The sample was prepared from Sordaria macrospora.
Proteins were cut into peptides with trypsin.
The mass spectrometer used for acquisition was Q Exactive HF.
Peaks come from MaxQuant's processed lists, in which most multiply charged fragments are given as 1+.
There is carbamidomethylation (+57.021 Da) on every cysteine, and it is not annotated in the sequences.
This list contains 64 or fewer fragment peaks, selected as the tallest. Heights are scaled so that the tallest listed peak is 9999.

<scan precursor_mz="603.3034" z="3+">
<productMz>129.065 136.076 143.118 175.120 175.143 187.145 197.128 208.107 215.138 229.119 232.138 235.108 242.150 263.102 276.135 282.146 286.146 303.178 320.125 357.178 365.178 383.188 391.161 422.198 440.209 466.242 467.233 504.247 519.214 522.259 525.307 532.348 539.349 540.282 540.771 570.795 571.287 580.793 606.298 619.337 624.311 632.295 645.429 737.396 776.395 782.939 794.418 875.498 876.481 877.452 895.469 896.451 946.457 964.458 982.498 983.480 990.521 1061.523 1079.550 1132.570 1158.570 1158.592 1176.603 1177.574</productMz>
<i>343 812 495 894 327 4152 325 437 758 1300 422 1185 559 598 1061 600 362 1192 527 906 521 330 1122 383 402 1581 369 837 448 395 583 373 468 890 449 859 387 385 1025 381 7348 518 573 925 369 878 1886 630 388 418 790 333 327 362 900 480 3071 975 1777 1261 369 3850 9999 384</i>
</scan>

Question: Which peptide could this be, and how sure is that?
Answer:
#1 GAIDFQPPSTGLGTYAGR | 0.99

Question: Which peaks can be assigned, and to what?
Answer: b2 (129.065), Imm-Y (136.076), y1 (175.120), internal ID (229.119), y2 (232.138), internal YA (235.108), b3 (242.150), internal DF (263.102), internal FQ (276.135), internal PPS (282.146), y3 (303.178), b4 (357.178), internal DFQ (391.161), y4 (466.242), b5 (504.247), y11++ (540.282), y6-H2O (606.298), y6 (624.311), y7 (737.396), y8 (794.418), y9-H2O (877.452), y9 (895.469), y10 (982.498), y11 (1079.550), y12-H2O (1158.592), y12 (1176.603)

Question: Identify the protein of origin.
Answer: Transketolase (SMACR_04018, A0A8S8ZPE7), residues 394 to 411.

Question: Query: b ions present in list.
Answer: b2, b3, b4 and b5.

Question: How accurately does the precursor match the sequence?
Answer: Referenced to the computed m/z of 603.3040, the error is -0.9 ppm.